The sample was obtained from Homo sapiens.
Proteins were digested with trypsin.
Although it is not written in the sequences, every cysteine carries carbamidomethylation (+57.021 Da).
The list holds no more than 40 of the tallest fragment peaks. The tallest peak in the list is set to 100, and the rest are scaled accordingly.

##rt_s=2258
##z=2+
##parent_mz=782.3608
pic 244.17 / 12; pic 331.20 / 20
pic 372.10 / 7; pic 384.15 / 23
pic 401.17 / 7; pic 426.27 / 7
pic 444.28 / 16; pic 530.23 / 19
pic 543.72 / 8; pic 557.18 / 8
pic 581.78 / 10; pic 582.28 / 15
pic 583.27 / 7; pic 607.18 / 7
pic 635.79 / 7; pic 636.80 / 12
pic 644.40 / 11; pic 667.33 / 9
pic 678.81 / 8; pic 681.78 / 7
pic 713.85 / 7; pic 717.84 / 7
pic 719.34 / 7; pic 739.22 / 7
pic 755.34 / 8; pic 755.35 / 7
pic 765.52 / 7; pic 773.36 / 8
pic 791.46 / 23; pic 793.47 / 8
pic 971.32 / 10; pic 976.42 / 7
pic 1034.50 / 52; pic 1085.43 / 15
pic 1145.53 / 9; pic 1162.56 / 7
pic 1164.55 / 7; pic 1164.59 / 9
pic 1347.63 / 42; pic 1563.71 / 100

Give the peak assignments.
1563.71 -> prec, 1034.50 -> y8, 1347.63 -> y11, 791.46 -> y7, 384.15 -> b4-H2O, 331.20 -> y3, 530.23 -> b5, 444.28 -> y4, 244.17 -> y2, 636.80 -> y10-H2O++, 644.40 -> y6, 581.78 -> y9++, 1145.53 -> y9-NH3, 557.18 -> GQQY[Phospho] internal, 773.36 -> prec-H2O++, 426.27 -> y4-H2O, 1162.56 -> y9, 717.84 -> y12++, 372.10 -> QY[Phospho] internal

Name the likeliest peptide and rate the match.
ESGQQY[Phospho]FSIISPK, probability 99%

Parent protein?
Uncharacterized protein C1orf50 (C1orf50, Q9BV19), residues 126 to 138.